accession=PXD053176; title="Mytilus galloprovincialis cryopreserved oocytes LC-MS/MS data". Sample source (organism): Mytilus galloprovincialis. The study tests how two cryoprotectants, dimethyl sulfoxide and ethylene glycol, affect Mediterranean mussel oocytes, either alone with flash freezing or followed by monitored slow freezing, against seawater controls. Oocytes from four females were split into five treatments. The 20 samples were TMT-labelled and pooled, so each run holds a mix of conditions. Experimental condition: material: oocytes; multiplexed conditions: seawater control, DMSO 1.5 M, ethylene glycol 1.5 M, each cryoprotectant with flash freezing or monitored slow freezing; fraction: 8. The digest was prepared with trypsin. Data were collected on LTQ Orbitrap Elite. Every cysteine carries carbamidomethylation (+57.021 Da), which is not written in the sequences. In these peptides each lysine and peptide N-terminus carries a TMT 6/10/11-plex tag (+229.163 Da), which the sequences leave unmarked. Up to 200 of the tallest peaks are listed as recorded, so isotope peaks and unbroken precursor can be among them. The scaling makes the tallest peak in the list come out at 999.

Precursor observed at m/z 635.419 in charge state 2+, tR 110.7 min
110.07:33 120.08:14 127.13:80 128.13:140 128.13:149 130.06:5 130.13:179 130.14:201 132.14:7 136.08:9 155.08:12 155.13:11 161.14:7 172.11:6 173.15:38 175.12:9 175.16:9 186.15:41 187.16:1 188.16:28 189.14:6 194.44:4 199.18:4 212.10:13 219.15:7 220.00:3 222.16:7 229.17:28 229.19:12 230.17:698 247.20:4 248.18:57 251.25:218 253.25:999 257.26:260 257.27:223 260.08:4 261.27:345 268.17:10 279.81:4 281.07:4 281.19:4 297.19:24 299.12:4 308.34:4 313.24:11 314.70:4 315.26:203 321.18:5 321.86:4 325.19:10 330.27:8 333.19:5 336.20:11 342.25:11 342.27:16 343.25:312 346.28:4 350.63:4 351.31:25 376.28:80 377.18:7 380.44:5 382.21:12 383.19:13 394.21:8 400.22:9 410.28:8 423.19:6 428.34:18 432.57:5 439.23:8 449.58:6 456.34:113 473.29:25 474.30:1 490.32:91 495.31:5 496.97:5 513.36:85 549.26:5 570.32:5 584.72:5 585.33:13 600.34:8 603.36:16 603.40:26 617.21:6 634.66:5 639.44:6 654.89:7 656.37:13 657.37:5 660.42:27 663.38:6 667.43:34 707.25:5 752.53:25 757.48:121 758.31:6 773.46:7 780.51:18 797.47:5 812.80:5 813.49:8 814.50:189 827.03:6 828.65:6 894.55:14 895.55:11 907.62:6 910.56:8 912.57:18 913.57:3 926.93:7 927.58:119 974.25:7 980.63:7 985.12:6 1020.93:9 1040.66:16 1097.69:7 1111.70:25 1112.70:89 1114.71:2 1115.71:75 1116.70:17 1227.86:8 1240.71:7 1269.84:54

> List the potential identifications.
LLGPGLNK
Reliability: 0.99

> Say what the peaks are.
127.13 → reporter
128.13 → reporter
128.13 → reporter
130.13 → reporter
130.14 → reporter
212.10 → internal-GPG
230.17 → tag ion
268.17 → internal-LGP
315.26 → a(1)+
325.19 → internal-LGPG
343.25 → b(1)+
376.28 → y(1)+
382.21 → internal-PGLN
428.34 → a(2)+
456.34 → b(2)+
473.29 → y(2)-NH3+
474.30 → y(2)-NH3+ isotope
490.32 → y(2)+
513.36 → b(3)+
603.40 → y(3)+
639.44 → a(5)+
660.42 → y(4)+
667.43 → b(5)+
752.53 → a(6)+
757.48 → y(5)+
780.51 → b(6)+
797.47 → y(6)-NH3+
814.50 → y(6)+
910.56 → y(7)-NH3+
927.58 → y(7)+
1269.84 → parent+

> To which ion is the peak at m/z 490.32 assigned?
At m/z 490.32: y(2)+, corresponding to the last 2 residues (NK), charge 1+.